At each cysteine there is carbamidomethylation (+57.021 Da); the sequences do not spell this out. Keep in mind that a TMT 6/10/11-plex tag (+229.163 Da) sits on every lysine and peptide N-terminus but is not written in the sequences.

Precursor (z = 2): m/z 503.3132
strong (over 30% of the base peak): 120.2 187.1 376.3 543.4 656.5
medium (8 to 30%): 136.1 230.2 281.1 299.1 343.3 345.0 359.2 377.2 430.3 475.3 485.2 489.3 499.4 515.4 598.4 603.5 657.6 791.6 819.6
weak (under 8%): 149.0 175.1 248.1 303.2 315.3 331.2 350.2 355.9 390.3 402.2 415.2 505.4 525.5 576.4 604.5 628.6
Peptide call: LSILYPA, probability 45%; else LSLLYPA, probability 45%
Peaks accounted for (best match): Y immonium (136.1), y2 (187.1), a1 (315.3), b1 (343.3), y3 (350.2), a2 (402.2), b2 (430.3), a3 (515.4), b3-18 (525.5), b3 (543.4), y5 (576.4), a4 (628.6), b4 (656.5), b4+i (657.6), a5 (791.6), b5 (819.6)

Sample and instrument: Source species: Homo sapiens. For digestion, trypsin was used. Setup: Orbitrap Fusion, HCD. Fragment m/z values are accurate only to about 0.5.